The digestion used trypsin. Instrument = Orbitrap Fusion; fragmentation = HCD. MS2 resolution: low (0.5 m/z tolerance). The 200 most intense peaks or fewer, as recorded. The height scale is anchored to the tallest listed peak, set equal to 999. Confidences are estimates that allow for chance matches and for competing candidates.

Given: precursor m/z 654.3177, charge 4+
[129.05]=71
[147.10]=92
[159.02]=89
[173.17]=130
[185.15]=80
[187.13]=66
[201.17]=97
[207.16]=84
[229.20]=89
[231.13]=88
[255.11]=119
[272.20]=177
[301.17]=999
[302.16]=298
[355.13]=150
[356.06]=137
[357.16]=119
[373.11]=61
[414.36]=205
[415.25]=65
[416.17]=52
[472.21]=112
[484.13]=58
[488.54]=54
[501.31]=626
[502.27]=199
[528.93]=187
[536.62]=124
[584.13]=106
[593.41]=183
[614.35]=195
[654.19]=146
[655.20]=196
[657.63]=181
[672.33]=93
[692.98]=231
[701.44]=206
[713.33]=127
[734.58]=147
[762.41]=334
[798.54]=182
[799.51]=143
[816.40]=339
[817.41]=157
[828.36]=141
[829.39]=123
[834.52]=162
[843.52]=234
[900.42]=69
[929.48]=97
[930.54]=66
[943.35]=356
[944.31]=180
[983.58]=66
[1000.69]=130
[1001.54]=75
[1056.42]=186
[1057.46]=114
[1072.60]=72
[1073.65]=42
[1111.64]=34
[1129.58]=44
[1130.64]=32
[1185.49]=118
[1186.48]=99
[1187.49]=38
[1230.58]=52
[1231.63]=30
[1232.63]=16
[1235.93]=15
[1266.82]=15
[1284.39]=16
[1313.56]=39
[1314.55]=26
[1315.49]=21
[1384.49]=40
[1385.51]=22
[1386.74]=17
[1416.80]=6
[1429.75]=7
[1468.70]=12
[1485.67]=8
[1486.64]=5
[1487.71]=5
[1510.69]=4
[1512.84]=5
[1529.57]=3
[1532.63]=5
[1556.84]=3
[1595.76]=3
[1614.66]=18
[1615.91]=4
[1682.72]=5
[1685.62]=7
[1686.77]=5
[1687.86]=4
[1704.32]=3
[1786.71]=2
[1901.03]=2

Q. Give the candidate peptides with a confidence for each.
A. DRPGTGEDDLEQATEALDSISLPGK (prob. 99%)

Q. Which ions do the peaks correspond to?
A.
  147.10 y1
  301.17 y3
  414.36 y4
  501.31 y5
  614.35 y6
  701.44 y7
  816.40 y8
  929.48 y9
  1129.58 y11
  1230.58 y12
  1429.75 y14
  272.20 b2
  185.15 b3++
  584.13 b6
  713.33 b7
  828.36 b8
  943.35 b9
  472.21 b9++
  1056.42 b10
  528.93 b10++
  1185.49 b11
  593.41 b11++
  1313.56 b12
  657.63 b12++
  1384.49 b13
  692.98 b13++
  1485.67 b14
  1614.66 b15
  843.52 b16++
  129.05 y1-H2O
  187.13 y2-NH3
  983.58 y10-NH3
  1111.64 y11-H2O
  255.11 b2-NH3
  834.52 b16-H2O++
  1000.69 y10 or b19++
  415.25 y4 isotope
  502.27 y5 isotope
  817.41 y8 isotope
  930.54 y9 isotope
  944.31 b9 isotope
  1130.64 y11 isotope
  1186.48 b11 isotope
  1231.63 y12 isotope
  1314.55 b12 isotope
  1385.51 b13 isotope
  1486.64 b14 isotope